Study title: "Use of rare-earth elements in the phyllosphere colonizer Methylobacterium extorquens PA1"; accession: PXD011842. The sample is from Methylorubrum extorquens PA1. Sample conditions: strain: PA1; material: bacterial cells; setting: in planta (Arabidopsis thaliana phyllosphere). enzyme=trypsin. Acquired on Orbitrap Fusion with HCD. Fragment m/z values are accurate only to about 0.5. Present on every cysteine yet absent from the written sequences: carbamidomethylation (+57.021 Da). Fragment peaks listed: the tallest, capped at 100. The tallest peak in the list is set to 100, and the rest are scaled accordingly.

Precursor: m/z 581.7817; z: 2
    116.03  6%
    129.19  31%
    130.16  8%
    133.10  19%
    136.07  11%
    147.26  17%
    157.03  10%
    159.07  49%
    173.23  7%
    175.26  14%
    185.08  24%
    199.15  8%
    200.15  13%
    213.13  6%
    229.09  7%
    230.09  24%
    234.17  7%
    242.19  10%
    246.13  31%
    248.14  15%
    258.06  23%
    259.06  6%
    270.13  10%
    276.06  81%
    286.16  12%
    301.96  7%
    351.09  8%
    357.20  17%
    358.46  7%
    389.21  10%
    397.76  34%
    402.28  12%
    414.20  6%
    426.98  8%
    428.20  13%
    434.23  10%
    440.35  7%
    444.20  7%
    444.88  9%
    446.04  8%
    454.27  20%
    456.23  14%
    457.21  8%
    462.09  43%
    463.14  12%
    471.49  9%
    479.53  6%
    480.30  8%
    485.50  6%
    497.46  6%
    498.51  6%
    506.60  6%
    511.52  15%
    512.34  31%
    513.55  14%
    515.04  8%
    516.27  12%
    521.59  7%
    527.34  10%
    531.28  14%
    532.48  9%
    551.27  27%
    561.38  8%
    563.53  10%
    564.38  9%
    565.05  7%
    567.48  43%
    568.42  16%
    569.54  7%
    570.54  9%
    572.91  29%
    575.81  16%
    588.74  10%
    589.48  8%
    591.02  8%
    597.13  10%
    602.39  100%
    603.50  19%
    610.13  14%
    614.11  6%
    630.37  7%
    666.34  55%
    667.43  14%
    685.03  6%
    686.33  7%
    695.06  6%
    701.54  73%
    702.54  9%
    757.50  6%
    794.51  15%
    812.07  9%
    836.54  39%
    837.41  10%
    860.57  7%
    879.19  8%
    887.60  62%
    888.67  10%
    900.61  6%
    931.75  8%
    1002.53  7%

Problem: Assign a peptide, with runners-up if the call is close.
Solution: CDWVAEGVVK - 0.99

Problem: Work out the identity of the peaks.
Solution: 147.26 y1; 246.13 y2; 402.28 y4; 531.28 y5; 602.39 y6; 301.96 y6²⁺; 701.54 y7; 887.60 y8; 1002.53 y9; 276.06 b2; 462.09 b3; 561.38 b4; 129.19 y1-H2O; 258.06 b2-H2O; 444.20 b3-H2O; 133.10 a1; 248.14 a2; 434.23 a3; 572.91 precursor-H2O²⁺; 159.07 W immonium; 463.14 b3 13C; 603.50 y6 13C; 702.54 y7 13C; 888.67 y8 13C

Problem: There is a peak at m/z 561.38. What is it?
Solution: m/z 561.38 is b4: the first 4 residues (CDWV), charge 1+.

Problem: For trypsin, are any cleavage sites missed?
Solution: Zero.

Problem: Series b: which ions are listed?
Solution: b2, b3 and b4.

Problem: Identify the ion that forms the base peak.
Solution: The peak at m/z 602.39 belongs to y6, i.e. the last 6 residues (AEGVVK), charge 1+.